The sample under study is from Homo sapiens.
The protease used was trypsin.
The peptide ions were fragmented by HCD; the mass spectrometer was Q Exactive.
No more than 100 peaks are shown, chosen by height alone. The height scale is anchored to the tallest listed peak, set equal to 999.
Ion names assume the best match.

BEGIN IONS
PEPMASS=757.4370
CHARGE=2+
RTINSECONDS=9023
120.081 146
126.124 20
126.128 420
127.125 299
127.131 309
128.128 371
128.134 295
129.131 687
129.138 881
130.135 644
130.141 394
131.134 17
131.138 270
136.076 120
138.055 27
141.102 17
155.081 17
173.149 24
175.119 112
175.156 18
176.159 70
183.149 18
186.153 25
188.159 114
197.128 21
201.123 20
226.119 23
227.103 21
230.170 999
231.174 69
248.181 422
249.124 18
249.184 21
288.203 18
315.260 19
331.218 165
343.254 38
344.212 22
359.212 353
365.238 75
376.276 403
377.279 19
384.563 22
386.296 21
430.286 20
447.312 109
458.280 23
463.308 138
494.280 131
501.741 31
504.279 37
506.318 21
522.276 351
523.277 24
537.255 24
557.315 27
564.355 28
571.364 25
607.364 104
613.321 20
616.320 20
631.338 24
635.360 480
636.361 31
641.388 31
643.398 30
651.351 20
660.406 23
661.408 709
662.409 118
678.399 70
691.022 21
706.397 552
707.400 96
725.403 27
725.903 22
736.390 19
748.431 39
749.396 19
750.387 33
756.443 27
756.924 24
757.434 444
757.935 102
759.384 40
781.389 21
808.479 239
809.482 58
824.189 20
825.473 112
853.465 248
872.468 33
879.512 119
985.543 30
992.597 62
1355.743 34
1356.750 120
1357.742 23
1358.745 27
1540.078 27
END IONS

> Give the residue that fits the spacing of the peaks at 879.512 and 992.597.
The residue mass of leucine or isoleucine (L/I) is 113.084, which matches the gap of 113.085.

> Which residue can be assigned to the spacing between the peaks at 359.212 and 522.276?
The observed gap, 163.064, agrees with the residue mass of tyrosine (Y), 163.063.

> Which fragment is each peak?
120.081  imm. F
126.124  reporter
126.128  reporter
127.125  reporter
127.131  reporter
128.128  reporter
128.134  reporter
129.131  reporter
129.138  reporter
130.135  reporter
130.141  reporter
131.134  reporter
131.138  reporter
136.076  imm. Y
230.170  tag ion
231.174  tag ion+i
331.218  a1
359.212  b1
376.276  y1
377.279  y1+i
463.308  y2
494.280  a2
522.276  b2
523.277  b2+i
564.355  y3
607.364  a3
635.360  b3
636.361  b3+i
643.398  y4-H2O
661.408  y4
662.409  y4+i
678.399  a4
706.397  b4
707.400  b4+i
748.431  parent-H2O^2
757.434  parent^2
757.935  parent^2+i
808.479  y5
809.482  y5+i
825.473  a5
853.465  b5
879.512  y6
992.597  y7

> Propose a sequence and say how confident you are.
{"(+229.16)-EYLAFPTSK(+229.16)": 0.99}

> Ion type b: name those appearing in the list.
b1, b2, b3, b4 and b5.

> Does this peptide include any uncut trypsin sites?
Zero.